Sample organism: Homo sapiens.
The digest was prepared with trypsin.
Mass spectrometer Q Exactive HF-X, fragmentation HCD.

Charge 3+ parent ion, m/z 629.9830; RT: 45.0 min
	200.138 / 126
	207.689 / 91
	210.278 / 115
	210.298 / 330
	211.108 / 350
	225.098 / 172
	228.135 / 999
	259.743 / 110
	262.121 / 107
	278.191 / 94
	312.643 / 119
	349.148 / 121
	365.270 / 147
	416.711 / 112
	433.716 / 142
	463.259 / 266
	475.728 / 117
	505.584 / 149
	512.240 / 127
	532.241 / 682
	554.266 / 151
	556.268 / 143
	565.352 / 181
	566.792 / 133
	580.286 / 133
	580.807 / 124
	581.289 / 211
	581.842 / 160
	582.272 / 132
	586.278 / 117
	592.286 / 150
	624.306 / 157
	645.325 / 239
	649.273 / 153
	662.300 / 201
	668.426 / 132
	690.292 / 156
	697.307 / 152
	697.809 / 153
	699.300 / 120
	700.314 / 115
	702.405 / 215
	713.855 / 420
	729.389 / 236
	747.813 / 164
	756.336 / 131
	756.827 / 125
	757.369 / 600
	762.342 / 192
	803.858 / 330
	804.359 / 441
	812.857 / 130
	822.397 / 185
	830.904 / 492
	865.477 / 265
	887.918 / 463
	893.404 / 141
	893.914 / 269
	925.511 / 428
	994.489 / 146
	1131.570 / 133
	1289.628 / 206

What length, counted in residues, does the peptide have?
It contains 16 residues.

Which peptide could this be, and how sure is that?
LNFSHGTHEYHAETIK[+4.0251], probability 0.99

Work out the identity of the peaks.
200.138 = a_2, 211.108 = b_2-NH3, 225.098 = internal SH, 228.135 = b_2, 262.121 = internal NF, 349.148 = internal NFS, 365.270 = y_3, 512.240 = b_9++, 565.352 = y_5, 581.289 = b_5-H2O, 582.272 = b_5-NH3, 592.286 = y_15+++, 624.306 = p-NH3+++, 645.325 = y_11++, 662.300 = b_11++, 697.809 = b_12++, 702.405 = y_6, 713.855 = y_12++, 757.369 = b_7, 762.342 = b_13++, 803.858 = b_14-H2O++, 804.359 = b_14-NH3++, 812.857 = b_14++, 822.397 = y_14-NH3++, 830.904 = y_14++, 865.477 = y_7, 887.918 = y_15++, 1131.570 = y_9, 1289.628 = y_11